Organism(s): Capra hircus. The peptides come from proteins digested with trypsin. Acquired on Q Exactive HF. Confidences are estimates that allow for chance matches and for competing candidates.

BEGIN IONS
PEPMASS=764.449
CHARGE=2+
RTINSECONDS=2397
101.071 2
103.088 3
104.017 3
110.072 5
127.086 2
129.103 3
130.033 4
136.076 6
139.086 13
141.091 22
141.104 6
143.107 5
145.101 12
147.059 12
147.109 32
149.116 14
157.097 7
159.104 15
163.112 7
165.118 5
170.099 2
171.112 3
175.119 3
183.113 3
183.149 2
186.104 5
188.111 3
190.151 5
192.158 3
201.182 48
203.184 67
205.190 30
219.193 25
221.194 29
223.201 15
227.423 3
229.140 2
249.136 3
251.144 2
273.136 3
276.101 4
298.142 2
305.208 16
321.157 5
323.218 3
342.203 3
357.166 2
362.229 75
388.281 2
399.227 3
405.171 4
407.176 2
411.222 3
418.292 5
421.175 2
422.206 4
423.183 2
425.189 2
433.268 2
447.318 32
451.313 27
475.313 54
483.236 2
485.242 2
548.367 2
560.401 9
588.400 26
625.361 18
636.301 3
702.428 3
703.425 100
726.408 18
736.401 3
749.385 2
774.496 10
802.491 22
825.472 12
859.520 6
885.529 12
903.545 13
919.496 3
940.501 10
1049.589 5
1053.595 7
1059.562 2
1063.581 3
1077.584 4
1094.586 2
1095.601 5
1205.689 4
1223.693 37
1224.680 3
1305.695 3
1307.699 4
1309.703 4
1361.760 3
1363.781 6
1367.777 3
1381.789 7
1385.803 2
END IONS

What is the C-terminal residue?
Lysine, written K.

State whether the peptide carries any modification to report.
Yes. To report: an iTRAQ 8-plex tag on the N-terminus, propionamide on C7 and an iTRAQ 8-plex tag on K8.

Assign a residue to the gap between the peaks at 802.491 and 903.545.
The peaks are 101.054 apart, matching threonine (T) with residue mass 101.048.

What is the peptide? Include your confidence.
(+304.21)-GLLDVTC(+71.04)K(+304.21) (confidence 0.90)

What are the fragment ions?
703.425  b4
362.229  b1
475.313  b2
447.318  a2
451.313  y1
588.400  b3
802.491  b5
625.361  y2
726.408  y3
903.545  b6
885.529  b6-H2O
825.472  y4
774.496  a5
940.501  y5
560.401  a3
1053.595  y6
1049.589  a7
1077.584  b7
276.101  int. TC(+71.04)
342.203  int. LLD
1059.562  b7-H2O

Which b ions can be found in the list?
b1, b2, b3, b4, b5, b6 and b7.

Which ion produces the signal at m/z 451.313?
At m/z 451.313 the ion is y1, which denotes the last residue (K), charge 1+.